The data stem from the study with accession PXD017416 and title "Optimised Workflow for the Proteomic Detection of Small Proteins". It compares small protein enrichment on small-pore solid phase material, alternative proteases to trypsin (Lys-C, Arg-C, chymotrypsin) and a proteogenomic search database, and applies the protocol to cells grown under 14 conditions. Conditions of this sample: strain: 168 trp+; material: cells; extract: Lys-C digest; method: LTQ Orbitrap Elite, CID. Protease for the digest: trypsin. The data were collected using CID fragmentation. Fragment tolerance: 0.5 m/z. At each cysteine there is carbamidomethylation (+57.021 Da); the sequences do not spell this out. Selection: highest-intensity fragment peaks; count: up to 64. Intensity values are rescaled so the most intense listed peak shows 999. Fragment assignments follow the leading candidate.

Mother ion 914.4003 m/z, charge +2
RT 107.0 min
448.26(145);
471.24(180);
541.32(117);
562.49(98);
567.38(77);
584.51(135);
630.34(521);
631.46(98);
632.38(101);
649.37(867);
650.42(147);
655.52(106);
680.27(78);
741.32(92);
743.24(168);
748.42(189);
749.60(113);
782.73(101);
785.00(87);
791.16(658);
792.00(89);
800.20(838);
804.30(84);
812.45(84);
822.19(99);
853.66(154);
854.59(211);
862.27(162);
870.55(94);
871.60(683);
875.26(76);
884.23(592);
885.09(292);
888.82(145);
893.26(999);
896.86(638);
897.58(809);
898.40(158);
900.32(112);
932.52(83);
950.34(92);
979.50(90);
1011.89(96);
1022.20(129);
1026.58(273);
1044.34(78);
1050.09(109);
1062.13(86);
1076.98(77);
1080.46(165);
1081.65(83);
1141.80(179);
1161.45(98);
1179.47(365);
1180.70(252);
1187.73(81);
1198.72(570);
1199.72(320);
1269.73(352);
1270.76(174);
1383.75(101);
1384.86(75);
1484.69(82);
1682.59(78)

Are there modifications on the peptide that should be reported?
Yes. Mods: carbamylation on the N-terminus.

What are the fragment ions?
y(4) 448.26, y(6) 649.37, y(7) 748.42, y(9) 1026.58, y(11) 1198.72, y(12) 1269.73, y(13) 1383.75, y(14) 1484.69, y(15)^2 800.20, b(5) 630.34, b(9) 1080.46, b(10) 1179.47, y(6)-NH3 632.38, y(15)-H2O^2 791.16, b(4)-H2O 541.32, b(8)-NH3 900.32, b(10)-H2O 1161.45, y(5) or y(10)-H2O^2 562.49, b(5)+i 631.46, y(6)+i 650.42, y(7)+i 749.60, b(9)+i 1081.65, y(11)+i 1199.72, y(12)+i 1270.76, y(13)+i 1384.86

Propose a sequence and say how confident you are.
[+43.0058]-WNTNAGDDYVSNGPFK
ID confidence: 0.85
Alternatives: something else (confidence 0.15)

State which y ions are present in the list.
y4, y6, y7, y9, y11, y12, y13, y14 and y15.

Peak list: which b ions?
b5, b9 and b10.